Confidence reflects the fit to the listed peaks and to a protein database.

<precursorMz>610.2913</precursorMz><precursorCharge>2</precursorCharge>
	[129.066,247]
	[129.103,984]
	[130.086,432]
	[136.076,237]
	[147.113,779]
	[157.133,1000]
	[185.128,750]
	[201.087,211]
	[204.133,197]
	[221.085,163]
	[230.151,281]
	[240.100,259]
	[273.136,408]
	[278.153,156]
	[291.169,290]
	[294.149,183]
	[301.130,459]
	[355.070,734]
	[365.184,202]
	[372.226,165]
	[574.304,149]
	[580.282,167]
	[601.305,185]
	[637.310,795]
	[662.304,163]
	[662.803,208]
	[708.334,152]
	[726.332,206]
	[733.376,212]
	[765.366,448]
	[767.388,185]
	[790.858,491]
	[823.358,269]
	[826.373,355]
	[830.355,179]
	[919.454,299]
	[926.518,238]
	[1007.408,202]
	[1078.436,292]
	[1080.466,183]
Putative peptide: HYWEVDVSGK [99%]
Formula: C56H78N14O17; Calculated mass: 1218.5669 Da; Precursor error: +0.9 ppm; Bond coverage: 6 of 9; Observed mass: 1218.568 Da; Order not shown by the fragments: H1-Y2, E4-D6
Annotated peaks: y1-H2O 129.103; y1-NH3 130.086; Y immonium 136.076; y1 147.113; y2 204.133; a2 273.136; y3 291.169; b2 301.130; y4-H2O 372.226; y7 733.376; b6 830.355; y8 919.454

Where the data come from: The sample derives from Mus musculus. Proteins were proteolysed with trypsin. Instrument used: Orbitrap Exploris 480. Fragmentation used: HCD.